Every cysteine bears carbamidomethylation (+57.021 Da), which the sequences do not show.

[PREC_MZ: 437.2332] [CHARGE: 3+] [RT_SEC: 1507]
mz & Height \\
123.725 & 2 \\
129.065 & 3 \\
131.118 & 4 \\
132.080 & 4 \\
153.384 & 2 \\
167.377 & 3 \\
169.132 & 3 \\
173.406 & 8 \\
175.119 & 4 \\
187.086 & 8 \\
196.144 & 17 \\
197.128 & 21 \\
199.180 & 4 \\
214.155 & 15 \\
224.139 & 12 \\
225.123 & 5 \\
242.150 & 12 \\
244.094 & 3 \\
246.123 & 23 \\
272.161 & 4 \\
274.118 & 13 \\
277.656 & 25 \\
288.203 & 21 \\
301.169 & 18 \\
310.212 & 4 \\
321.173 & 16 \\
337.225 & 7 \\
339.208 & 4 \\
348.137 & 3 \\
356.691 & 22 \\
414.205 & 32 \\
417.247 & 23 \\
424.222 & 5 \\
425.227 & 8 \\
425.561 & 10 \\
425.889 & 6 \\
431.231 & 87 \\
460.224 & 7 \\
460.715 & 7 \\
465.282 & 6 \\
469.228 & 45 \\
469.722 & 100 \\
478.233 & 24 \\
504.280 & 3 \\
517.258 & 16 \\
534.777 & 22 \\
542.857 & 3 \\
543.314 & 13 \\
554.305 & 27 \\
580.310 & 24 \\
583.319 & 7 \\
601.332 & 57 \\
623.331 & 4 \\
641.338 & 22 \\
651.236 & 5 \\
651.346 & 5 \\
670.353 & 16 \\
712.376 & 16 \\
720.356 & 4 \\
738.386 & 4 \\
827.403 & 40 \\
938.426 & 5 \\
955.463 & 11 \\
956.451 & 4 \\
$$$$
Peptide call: QLIQDASHELR (99%)
Chemical formula: C55H92N18O19
Calculated mass: 1308.6786 Da
Mass error: -0.6 ppm
Intensity explained: 67%
Backbone bonds with an ion: 9 of 10
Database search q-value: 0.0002
Precursor neutral mass: 1308.678 Da
Residues the ladder does not order: Q1-L2
Interpreted peaks: {"y1": 175.119, "a2": 214.155, "b2-H2O": 224.139, "b2-NH3": 225.123, "b2": 242.150, "int. QD": 244.094, "y4 2+": 277.656, "y2": 288.203, "y5 2+": 321.173, "b3-H2O": 337.225, "y6 2+": 356.691, "y7 2+": 414.205, "y3": 417.247, "parent-H2O 3+": 431.231, "b4-H2O": 465.282, "y8-H2O 2+": 469.228, "y8-NH3 2+": 469.722, "y8 2+": 478.233, "y9 2+": 534.777, "y4": 554.305, "b5-H2O": 580.310, "y5-H2O": 623.331, "y5": 641.338, "b6-H2O": 651.346, "y6": 712.376, "b7-H2O": 738.386, "y7": 827.403, "y8-NH3": 938.426, "y8": 955.463}

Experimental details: The biological source of the sample is Ferrimicrobium acidiphilum DSM 19497. The sample: strain: DSM 19497; material: cells. Proteolysis was carried out with trypsin. Acquisition details: instrument Orbitrap Fusion, fragmentation HCD.